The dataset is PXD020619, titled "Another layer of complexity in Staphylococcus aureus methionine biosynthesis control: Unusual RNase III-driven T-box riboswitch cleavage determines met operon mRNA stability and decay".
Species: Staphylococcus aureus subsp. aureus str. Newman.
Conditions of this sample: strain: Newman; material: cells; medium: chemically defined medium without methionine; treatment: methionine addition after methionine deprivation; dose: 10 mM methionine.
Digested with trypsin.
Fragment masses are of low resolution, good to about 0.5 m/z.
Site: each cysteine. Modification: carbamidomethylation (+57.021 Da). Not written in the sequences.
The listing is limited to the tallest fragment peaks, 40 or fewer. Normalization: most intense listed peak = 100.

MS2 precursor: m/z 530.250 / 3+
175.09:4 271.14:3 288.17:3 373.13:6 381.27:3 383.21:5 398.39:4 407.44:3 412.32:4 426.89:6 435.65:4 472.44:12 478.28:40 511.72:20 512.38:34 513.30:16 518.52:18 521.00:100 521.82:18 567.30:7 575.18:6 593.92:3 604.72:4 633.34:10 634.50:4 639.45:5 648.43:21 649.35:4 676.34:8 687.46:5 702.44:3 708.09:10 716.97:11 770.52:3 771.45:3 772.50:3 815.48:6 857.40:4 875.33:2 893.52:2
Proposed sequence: GVHSADFNKDDIDR
Conf.: 0.99
Calculated mass: 1587.7277 Da
Intensity explained: 39%
Measured neutral mass: 1587.728 Da
Order not fixed by the main ion series: G1-V2, A5-D6, N8-K9, I12-D13
Marked peaks: y1 = 175.09; b4 = 381.27; b13³⁺ or y12-H2O³⁺ = 472.44; y12³⁺ = 478.28; y8²⁺ or y13³⁺ = 511.72; y4 = 518.52; b6 = 567.30; b11²⁺ = 593.92; y5 = 633.34; y5 iso1 = 634.50; y11²⁺ = 648.43; b13²⁺ or y12-H2O²⁺ = 708.09; y12²⁺ = 716.97; y7 = 875.33